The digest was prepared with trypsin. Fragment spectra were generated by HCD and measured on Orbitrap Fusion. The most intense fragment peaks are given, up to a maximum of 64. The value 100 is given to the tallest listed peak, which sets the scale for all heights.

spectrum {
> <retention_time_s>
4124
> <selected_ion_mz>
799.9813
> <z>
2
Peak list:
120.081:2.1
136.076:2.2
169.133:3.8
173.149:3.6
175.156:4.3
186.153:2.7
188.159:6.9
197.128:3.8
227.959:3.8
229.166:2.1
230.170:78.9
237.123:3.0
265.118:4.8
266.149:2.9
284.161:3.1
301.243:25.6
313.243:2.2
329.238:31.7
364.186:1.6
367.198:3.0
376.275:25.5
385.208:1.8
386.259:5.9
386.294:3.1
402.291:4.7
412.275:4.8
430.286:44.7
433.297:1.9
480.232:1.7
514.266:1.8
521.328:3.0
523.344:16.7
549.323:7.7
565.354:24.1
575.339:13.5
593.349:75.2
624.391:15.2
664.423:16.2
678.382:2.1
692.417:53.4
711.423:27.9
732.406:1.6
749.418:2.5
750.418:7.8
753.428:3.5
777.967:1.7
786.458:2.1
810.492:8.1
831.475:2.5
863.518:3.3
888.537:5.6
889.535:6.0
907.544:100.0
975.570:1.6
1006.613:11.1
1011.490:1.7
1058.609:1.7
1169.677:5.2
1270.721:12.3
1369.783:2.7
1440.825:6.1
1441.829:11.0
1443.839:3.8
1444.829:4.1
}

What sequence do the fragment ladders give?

The neutral mass is 1597.948 Da for the 2+ precursor at m/z 799.9813.

Start at 19.018 (water plus a proton) and follow the y series from the C-terminus:
y1 376.275: +357.257 = K(+229.16)
y2 523.344: +147.069 = F
y3 624.391: +101.047 = T
y4 711.423: +87.032 = S
y5 810.492: +99.069 = V
y6 907.544: +97.052 = P
y7 1006.613: +99.069 = V
y8 1169.677: +163.064 = Y
y9 1270.721: +101.044 = T
From the final y ion to the full peptide (MH+): 328.23 = V with the terminal +229.16

b series read N-terminus first; origin at a proton (1.007):
b1 329.238: +328.231 = V with the terminal +229.16
b2 430.286: +101.048 = T
b3 593.349: +163.063 = Y
b4 692.417: +99.068 = V
b6 888.537: +196.120 = tentatively P + V, order unknown
b7 975.570: +87.033 = S
Gap between the last b ion and the whole peptide (MH+, less water): 605.37 = a gap of unknown composition

Calculated mass 1597.949 Da; matched peptide [+229.1629]-VTYVPVSTFK[+229.1629].

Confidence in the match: very high
Labelled peaks: 120.081: imm F | 136.076: imm Y | 169.133: int. VP-CO | 197.128: int. VP | 230.170: intact tag | 237.123: int. TY-CO | 265.118: int. TY | 266.149: int. PVS-H2O | 284.161: int. PVS | 301.243: a1 | 329.238: b1 | 364.186: int. TYV | 376.275: y1 | 385.208: int. PVST | 402.291: a2 | 412.275: b2-H2O | 430.286: b2 | 523.344: y2 | 565.354: a3 | 575.339: b3-H2O | 593.349: b3 | 624.391: y3 | 664.423: a4 | 692.417: b4 | 711.423: y4 | 810.492: y5 | 888.537: b6 | 889.535: y6-H2O | 907.544: y6 | 975.570: b7 | 1006.613: y7 | 1058.609: b8-H2O | 1169.677: y8 | 1270.721: y9